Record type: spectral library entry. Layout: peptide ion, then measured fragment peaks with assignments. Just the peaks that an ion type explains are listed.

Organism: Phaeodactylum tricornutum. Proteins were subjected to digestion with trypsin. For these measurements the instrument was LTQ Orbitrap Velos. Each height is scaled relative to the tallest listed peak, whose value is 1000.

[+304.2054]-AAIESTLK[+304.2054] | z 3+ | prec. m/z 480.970
```text
102.055=87 [Imm-E]
282.703=102 [y2²⁺]
305.209=78 [whole tag]
333.227=29 [y3²⁺]
376.247=53 [b1]
447.284=300 [b2]
451.315=1000 [y1]
474.965=31 [prec-H2O³⁺]
560.368=282 [b3]
564.399=406 [y2]
665.446=88 [y3]
689.410=180 [b4]
752.477=113 [y4]
758.431=84 [b5-H2O]
776.442=69 [b5]
859.479=160 [b6-H2O]
877.491=100 [b6]
881.520=43 [y5]
```
Conf.: 99%

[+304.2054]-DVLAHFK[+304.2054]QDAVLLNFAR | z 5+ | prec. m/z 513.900
```text
110.071=38 [Imm-H]
175.119=61 [y1]
228.134=15 [int. LN]
246.156=59 [y2]
305.209=18 [whole tag]
310.679=18 [y5²⁺]
367.221=17 [y6²⁺]
393.224=142 [y3]
420.236=86 [b1]
420.746=50 [b5²⁺]
473.954=41 [b7³⁺]
490.242=56 [y4-NH3]
494.278=26 [b6²⁺]
507.267=514 [y4]
516.639=47 [b8³⁺]
519.300=43 [b2]
554.983=485 [b9³⁺]
578.662=1000 [b10³⁺]
603.322=41 [y5-NH3]
611.685=895 [b11³⁺]
620.351=323 [y5]
632.387=22 [b3]
649.380=237 [b12³⁺]
687.072=16 [b13³⁺]
703.426=48 [b4]
716.409=40 [y6-NH3]
733.435=189 [y6]
832.500=27 [y7]
867.494=20 [b10²⁺]
917.026=30 [b11²⁺]
```
Conf.: 99%